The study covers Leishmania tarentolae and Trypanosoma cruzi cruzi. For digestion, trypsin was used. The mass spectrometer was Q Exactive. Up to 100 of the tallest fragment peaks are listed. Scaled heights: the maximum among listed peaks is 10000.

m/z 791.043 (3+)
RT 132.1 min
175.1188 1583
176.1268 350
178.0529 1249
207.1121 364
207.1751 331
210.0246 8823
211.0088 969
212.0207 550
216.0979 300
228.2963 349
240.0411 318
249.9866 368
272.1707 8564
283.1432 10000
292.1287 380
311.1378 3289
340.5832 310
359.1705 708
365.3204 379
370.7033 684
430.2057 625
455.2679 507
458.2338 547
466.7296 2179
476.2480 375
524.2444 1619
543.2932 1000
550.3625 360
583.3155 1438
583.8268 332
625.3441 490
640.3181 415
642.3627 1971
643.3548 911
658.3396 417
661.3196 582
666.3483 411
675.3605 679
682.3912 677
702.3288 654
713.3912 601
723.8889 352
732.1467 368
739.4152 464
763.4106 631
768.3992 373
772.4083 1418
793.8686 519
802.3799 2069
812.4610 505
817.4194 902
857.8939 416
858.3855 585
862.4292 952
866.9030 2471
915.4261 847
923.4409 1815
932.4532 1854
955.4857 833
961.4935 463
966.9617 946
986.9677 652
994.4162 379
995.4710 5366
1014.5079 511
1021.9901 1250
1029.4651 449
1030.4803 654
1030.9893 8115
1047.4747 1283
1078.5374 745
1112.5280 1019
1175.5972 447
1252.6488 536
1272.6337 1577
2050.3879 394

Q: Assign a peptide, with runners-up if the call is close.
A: FYAGSLESILQDN[+0.9840]DRHYWR 99%

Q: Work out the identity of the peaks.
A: 175.1188 y1, 216.0979 int. AGS, 283.1432 a2, 292.1287 int. YAG, 311.1378 b2, 466.7296 y6(2+), 524.2444 y7(2+), 661.3196 y4, 702.3288 y10(2+), 793.8686 y12-NH3(2+), 802.3799 y12(2+), 817.4194 y5, 857.8939 y13-H2O(2+), 858.3855 y13-NH3(2+), 866.9030 y13(2+), 915.4261 y6-NH3, 923.4409 y14(2+), 932.4532 y6, 966.9617 y15(2+), 986.9677 y16-NH3(2+), 995.4710 y16(2+), 1021.9901 y17-H2O(2+), 1029.4651 y7-H2O, 1030.9893 y17(2+), 1047.4747 y7, 1112.5280 y18(2+)

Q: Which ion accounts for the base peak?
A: You are looking at a2 at m/z 283.1432, which corresponds to the first 2 residues (FY), charge 1+, minus CO.